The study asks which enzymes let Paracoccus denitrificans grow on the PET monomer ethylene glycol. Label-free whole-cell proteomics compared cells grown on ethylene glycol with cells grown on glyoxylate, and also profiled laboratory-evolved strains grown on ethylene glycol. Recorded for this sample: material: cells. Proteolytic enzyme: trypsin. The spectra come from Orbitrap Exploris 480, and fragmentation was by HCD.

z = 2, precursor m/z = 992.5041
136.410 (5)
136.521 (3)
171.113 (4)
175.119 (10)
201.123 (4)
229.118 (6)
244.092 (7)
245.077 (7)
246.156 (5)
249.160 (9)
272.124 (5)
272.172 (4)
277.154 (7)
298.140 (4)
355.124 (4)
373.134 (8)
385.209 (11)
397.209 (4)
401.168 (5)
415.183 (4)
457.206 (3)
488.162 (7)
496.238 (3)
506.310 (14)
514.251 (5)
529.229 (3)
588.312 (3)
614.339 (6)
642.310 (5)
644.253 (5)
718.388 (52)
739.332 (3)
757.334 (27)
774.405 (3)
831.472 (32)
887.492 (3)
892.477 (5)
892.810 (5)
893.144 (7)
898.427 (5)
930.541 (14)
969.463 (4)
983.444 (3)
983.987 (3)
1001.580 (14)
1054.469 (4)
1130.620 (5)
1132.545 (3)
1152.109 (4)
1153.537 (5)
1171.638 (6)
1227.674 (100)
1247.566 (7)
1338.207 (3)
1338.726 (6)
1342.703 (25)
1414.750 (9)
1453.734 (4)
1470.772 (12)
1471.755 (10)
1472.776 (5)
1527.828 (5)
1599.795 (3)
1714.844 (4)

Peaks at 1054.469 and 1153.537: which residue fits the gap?
Gap: 99.068 | Match: valine (V) | Residue mass: 99.068

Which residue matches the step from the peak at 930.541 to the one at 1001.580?
The residue matching the gap of 71.039 is alanine (A), residue mass 71.037.

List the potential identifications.
IGVDEQDPEAVLPDFIAR (confidence 0.99)

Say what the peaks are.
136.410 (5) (?)
136.521 (3) (?)
171.113 (4) (b2)
175.119 (10) (y1)
201.123 (4) (?)
229.118 (6) (?)
244.092 (7) (int QD)
245.077 (7) (int DE)
246.156 (5) (y2)
249.160 (9) (?)
272.124 (5) (int GVD)
272.172 (4) (?)
277.154 (7) (?)
298.140 (4) (int PEA)
355.124 (4) (int DEQ-H2O)
373.134 (8) (int DEQ)
385.209 (11) (b4)
397.209 (4) (int PEAV)
401.168 (5) (int GVDE)
415.183 (4) (?)
457.206 (3) (?)
488.162 (7) (int DEQD)
496.238 (3) (b5-H2O)
506.310 (14) (y4)
514.251 (5) (b5)
529.229 (3) (?)
588.312 (3) (?)
614.339 (6) (y11 2+)
642.310 (5) (b6)
644.253 (5) (?)
718.388 (52) (y6)
739.332 (3) (b7-H2O)
757.334 (27) (b7)
774.405 (3) (?)
831.472 (32) (y7)
887.492 (3) (?)
892.477 (5) (?)
892.810 (5) (?)
893.144 (7) (?)
898.427 (5) (?)
930.541 (14) (y8)
969.463 (4) (?)
983.444 (3) (?)
983.987 (3) (precursor-NH3 2+)
1001.580 (14) (y9)
1054.469 (4) (b10)
1130.620 (5) (y10)
1132.545 (3) (?)
1152.109 (4) (?)
1153.537 (5) (b11)
1171.638 (6) (?)
1227.674 (100) (y11)
1247.566 (7) (?)
1338.207 (3) (?)
1338.726 (6) (?)
1342.703 (25) (y12)
1414.750 (9) (?)
1453.734 (4) (y13-NH3)
1470.772 (12) (y13)
1471.755 (10) (?)
1472.776 (5) (?)
1527.828 (5) (?)
1599.795 (3) (y14)
1714.844 (4) (y15)

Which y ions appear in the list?
y1, y2, y4, y6, y7, y8, y9, y10, y11, y12, y13, y14 and y15.

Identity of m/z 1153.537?
That peak, m/z 1153.537, is b11: the first 11 residues (IGVDEQDPEAV), charge 1+.

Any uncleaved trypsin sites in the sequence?
No, none.